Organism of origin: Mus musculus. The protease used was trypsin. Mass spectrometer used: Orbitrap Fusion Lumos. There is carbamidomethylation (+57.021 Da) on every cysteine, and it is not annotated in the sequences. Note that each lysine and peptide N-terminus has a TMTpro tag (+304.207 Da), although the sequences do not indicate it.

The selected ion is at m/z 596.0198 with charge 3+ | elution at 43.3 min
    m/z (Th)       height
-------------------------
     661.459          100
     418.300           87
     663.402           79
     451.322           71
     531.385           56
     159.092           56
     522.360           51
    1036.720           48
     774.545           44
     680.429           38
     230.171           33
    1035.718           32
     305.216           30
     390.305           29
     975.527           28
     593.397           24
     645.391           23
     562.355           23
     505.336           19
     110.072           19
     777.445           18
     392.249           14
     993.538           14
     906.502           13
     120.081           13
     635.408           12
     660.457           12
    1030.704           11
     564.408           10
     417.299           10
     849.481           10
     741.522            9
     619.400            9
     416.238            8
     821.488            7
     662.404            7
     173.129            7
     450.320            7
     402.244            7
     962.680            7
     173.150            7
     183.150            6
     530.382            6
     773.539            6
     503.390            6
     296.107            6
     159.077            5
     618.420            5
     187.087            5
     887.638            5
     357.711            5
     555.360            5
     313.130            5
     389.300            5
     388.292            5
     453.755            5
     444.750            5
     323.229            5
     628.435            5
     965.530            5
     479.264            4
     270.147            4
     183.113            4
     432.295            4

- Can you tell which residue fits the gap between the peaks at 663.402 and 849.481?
  The step is 186.079; tryptophan (W) has residue mass 186.079 and matches it.

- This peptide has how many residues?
  The peptide is 12 residues long.

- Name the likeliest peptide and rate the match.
  #1 SLGTWGSLSAAK | 0.99

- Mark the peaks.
    663.402 b(4)
  451.322 y(1)
  159.092 Imm-W
  522.360 y(2)
  680.429 y(4)
  305.216 tag ion
  975.527 b(7)-H2O
  593.397 y(3)
  645.391 b(4)-H2O
  562.355 b(3)
  505.336 b(2)
  392.249 b(1)
  993.538 b(7)
  906.502 b(6)
  635.408 a(4)
  849.481 b(5)
  821.488 a(5)